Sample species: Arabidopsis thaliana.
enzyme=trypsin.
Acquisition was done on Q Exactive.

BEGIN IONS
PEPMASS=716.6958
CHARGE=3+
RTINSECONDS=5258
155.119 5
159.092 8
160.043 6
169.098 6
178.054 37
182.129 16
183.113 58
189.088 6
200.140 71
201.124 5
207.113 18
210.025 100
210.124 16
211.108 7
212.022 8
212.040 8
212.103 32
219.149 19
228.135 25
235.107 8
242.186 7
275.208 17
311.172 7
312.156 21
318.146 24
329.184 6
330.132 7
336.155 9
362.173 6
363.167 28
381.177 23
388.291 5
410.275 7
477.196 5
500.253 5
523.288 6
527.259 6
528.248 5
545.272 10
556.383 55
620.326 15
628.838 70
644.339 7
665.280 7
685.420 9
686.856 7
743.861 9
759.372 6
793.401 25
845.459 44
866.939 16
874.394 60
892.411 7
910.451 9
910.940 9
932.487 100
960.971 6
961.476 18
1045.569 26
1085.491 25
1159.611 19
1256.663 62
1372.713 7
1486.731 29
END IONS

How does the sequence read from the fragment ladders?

The 3+ precursor at m/z 716.6958 corresponds to a neutral mass of 2147.066 Da.

With water plus a proton (19.018) as the starting point, the y ladder from the C-terminus reads:
y2 275.208: +256.190 = possibly K + K
y3 388.291: +113.083 = L/I
y5 556.383: +168.092 = a mass that would fit A + P
y6 685.420: +129.037 = E
y7 845.459: +160.039 = C(+57.02)
y8 932.487: +87.028 = S
y9 1045.569: +113.082 = L/I
y10 1159.611: +114.042 = N
y11 1256.663: +97.052 = P
y13 1486.731: +230.068 = possibly D + D
MH+ minus the last y ion: 661.34 = an unresolved gap

b ions, from the N-terminus, starting at a proton (1.007):
b2 228.135: +227.128 = a mass that would fit A + R, or L/I + N, or Q + V
b3 329.184: +101.049 = T
b? 892.411: +563.227 = an unresolved gap

Across the two ladders, b 329.184 to the complement of y 1486.731: 333.17 = a mass that would fit F + W

That gives <gap 227.128>T<gap 333.17><gap 230.068>PNLSC[Carbamidomethyl]E<gap 168.092>L<gap 256.190>; these steps do not settle the rest. Any L could be I.

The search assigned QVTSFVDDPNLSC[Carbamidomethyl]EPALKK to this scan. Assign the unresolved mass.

227.128 Da is QV, whose residues add up to 227.127.
333.17 Da is SFV, whose residues add up to 333.169.
230.068 Da is DD, whose residues add up to 230.054.
168.092 Da is PA, whose residues add up to 168.090.
256.190 Da is KK, whose residues add up to 256.190.
Whole peptide: calculated 2147.057 Da, measured 2147.066.

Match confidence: 99%
Matched peaks: 169.10 (int. PA), 183.11 (int. VT-H2O), 189.09 (int. TS), 200.14 (a2), 201.12 (int. VT), 207.11 (int. SF-CO), 210.12 (b2-H2O), 211.11 (b2-NH3), 212.10 (int. PN), 228.14 (b2), 235.11 (int. SF), 242.19 (int. LK), 275.21 (y2), 311.17 (b3-H2O), 312.16 (b3-NH3), 318.15 (int. TSF-H2O), 329.18 (b3), 330.13 (int. VDD), 336.16 (int. TSF), 362.17 (int. FVD), 388.29 (y3), 410.28 (int. PALK), 477.20 (int. FVDD), 523.29 (y9^2), 545.27 (b5-H2O), 556.38 (y5), 620.33 (y11-NH3^2), 628.84 (y11^2), 644.34 (b6-H2O), 685.42 (y6), 743.86 (y13^2), 759.37 (b7-H2O), 793.40 (y14^2), 845.46 (y7), 866.94 (y15^2), 874.39 (b8-H2O), 892.41 (b8), 910.45 (y16^2), 932.49 (y8), 960.97 (y17^2), 1045.57 (y9), 1085.49 (b10-H2O), 1159.61 (y10), 1256.66 (y11), 1486.73 (y13)